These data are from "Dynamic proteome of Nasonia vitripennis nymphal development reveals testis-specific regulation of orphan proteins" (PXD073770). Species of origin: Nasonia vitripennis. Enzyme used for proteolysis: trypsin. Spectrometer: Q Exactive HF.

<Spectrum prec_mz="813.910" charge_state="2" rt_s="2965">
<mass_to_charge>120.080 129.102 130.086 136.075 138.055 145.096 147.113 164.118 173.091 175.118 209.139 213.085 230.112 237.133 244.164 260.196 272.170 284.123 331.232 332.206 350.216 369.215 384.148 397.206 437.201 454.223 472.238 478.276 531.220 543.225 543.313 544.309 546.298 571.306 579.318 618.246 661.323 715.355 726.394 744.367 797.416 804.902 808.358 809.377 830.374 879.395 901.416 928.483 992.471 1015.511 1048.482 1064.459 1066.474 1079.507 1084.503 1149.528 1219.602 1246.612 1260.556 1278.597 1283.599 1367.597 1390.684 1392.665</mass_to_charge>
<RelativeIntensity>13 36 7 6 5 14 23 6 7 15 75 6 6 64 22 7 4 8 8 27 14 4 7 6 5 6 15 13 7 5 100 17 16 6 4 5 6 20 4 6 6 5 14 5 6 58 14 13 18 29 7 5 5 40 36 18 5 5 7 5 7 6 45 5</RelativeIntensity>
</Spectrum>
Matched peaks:
147.113,y1+ +K
260.196,y2+ +L
331.232,y3+ +A
543.313,y5+ +PD
715.355,y7+ +GD
830.374,y8+ +D
901.416,y9+ +A
1048.482,y10+ +F
1149.528,y11+ +T
1390.684,y13+ +LQ
237.133,b2+ +HV
350.216,b3+ +L
478.276,b4+ +Q
579.318,b5+ +T
726.394,b6+ +F
797.416,b7+ +A
1084.503,b10+ +DGD
1367.597,b13+ +PDA
129.102,y1-H2O+
130.086,y1-NH3+
1260.556,y12-NH3+
332.206,b3-H2O+
1066.474,b10-H2O+
1278.597,b12-H2O+
209.139,a2+
804.902,parent-H2O++
213.085,internal DP
284.123,internal PDA
397.206,internal PDAL
120.080,immonium F
Possible peptides:
* HVLQTFADGDPDALK 0.99
Mods: none; Chemical formula: C72H111N19O24; Backbone bonds with an ion: 11 of 14; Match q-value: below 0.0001; Precursor neutral mass: 1625.805 Da
Another precursor seems to contribute: TAGDGFSIAM[+15.9949]DNSVAR (2+, m/z 814.37): b2+ 173.091, y1+ 175.118, b3+ 230.112, y5+ 546.298, y6+ 661.323, y7+ 808.358, y8+ 879.395, y9+ 992.471, y10+ 1079.507, y12+ 1283.599